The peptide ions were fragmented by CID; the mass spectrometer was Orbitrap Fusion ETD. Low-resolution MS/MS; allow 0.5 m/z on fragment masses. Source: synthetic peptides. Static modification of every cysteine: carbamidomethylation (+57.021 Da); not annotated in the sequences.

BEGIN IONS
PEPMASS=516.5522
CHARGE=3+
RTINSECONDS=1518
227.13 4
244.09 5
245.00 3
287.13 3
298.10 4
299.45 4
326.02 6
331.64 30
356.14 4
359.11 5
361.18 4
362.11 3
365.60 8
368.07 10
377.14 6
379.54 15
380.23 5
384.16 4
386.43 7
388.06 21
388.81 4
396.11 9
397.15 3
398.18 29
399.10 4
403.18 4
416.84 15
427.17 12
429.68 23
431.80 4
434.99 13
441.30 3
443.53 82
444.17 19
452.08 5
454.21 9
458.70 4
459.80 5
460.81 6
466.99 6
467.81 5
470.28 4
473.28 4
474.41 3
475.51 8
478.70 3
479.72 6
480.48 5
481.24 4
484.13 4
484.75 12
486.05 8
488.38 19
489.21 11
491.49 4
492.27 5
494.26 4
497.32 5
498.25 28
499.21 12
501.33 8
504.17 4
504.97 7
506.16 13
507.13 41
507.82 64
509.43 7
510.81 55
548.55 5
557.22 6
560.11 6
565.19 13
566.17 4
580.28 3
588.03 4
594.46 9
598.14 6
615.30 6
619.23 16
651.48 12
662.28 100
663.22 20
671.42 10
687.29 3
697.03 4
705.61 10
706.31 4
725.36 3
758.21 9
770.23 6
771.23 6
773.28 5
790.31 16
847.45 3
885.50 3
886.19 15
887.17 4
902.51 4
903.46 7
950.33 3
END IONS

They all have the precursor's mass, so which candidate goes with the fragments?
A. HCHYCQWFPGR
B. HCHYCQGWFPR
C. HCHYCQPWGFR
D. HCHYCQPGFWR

It's D: HCHYCQPGFWR.

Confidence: confident, 99%
Annotated peaks:
- b2, 298.10
- y5++, 331.64
- y2, 361.18
- b5++, 379.54
- y6++, 396.11
- b3, 434.99
- b6++, 443.53
- y7++, 475.51
- parent-H2O+++, 510.81
- y4, 565.19
- y4 isotope, 566.17
- b9++, 594.46
- b4, 598.14
- y5, 662.28
- y5 isotope, 663.22
- y10++, 705.61
- b5, 758.21
- y6, 790.31
- b6, 886.19
- b6 isotope, 887.17
- y7, 950.33